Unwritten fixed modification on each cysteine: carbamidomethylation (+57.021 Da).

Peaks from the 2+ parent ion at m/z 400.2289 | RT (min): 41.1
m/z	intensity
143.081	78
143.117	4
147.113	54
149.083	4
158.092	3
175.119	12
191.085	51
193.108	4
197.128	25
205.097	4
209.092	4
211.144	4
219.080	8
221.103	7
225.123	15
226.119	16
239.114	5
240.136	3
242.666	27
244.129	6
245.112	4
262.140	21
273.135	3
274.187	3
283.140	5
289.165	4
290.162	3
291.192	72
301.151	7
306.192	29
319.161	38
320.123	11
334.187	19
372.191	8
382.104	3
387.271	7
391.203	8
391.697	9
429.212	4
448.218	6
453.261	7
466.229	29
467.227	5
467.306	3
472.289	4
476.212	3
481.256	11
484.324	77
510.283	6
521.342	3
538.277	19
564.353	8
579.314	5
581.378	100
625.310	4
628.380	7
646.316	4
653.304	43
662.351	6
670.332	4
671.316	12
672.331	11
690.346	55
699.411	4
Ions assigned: 175.12 y1 +R; 274.19 y2 +V; 387.27 y3 +I; 484.32 y4 +P; 242.67 y4^2; 581.38 y5 +P; 291.19 y5^2; 219.08 b2 +SM; 158.09 y1-17; 564.35 y5-17; 191.09 a2
Peptide: SMPPIVR [0.98]
Calculated monoisotopic mass: 798.4422 Da
Explained intensity: 36%
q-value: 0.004
Peptide ends: one end was not made by the enzyme
Residues the ladder does not order: S1-M2

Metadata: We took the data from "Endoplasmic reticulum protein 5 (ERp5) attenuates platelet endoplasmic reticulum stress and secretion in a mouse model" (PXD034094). Species: Mus musculus. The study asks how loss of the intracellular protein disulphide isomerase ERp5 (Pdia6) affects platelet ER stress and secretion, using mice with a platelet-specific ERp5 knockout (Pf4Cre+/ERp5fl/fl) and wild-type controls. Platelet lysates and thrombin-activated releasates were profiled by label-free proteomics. Sample details: genotype: wild type; material: platelet releasate; treatment: thrombin 0.5 U/ml; time: 5 min; sex: male. Enzymatic digestion was performed using trypsin. Spectra were recorded on Q Exactive HF using HCD fragmentation.